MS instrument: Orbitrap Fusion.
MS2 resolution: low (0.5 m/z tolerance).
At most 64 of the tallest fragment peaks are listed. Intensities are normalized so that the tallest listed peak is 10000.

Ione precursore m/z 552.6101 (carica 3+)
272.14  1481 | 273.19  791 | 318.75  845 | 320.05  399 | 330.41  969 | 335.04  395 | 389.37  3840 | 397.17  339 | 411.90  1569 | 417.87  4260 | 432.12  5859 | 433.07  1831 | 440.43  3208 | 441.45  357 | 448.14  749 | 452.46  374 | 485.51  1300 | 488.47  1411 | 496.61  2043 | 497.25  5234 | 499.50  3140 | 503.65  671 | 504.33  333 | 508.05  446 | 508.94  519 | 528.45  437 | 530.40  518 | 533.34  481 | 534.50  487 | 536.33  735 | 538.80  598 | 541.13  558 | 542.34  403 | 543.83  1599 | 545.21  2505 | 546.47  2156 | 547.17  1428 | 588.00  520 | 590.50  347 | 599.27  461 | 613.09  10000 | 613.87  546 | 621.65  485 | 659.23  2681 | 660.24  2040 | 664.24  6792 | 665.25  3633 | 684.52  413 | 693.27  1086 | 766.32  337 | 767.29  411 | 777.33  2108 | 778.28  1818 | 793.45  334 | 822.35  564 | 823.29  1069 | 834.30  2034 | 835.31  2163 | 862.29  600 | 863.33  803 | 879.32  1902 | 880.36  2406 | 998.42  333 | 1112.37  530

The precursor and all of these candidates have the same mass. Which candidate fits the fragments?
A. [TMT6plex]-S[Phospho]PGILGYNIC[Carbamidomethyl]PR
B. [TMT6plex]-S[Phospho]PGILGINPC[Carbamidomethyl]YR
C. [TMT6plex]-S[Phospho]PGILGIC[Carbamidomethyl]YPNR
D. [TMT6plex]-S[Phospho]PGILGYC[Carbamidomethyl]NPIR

A
b and y ions matched to peaks: 15 for A, 9 for B, 9 for C and 12 for D.

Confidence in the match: 99%
Ion assignments: 613.09 b9²⁺, 664.24 b4, 432.12 y3, 417.87 b6²⁺, 389.37 b5²⁺, 665.25 b4 M+1, 440.43 y7²⁺, 499.50 b7²⁺, 659.23 y5, 545.21 y4, 777.33 b5, 496.61 y8²⁺, 834.30 b6, 879.32 y7, 433.07 y3 M+1, 411.90 y6²⁺, 272.14 y2, 693.27 b10²⁺, 862.29 y7-NH3, 822.35 y6, 397.17 b1